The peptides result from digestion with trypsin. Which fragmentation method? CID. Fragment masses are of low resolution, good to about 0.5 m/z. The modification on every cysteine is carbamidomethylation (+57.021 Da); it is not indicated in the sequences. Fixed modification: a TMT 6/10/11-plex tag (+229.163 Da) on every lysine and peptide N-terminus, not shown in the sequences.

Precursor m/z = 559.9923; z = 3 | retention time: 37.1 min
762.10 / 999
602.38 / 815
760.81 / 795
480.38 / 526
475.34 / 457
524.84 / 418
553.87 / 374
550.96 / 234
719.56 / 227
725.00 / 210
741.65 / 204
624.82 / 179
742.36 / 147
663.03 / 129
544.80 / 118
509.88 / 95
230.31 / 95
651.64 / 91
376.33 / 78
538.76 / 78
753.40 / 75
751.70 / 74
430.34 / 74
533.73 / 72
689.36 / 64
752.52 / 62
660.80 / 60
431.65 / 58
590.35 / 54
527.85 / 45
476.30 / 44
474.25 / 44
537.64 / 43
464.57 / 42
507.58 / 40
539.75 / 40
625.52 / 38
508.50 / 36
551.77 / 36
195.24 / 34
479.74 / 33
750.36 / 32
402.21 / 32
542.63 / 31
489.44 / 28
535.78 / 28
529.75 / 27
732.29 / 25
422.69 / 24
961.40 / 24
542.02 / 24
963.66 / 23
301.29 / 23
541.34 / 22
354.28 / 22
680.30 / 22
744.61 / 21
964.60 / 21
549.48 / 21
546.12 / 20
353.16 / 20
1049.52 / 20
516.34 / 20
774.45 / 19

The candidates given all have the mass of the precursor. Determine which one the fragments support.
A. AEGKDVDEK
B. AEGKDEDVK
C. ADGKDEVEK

Answer: B

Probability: 0.99
Marked peaks:
- 301.29: b1
- 376.33: y1
- 402.21: a2
- 430.34: b2
- 475.34: y2
- 476.30: y2 iso1
- 480.38: b5²⁺
- 544.80: b6²⁺
- 590.35: y3
- 602.38: b7²⁺
- 624.82: y7²⁺
- 651.64: b8²⁺
- 719.56: y4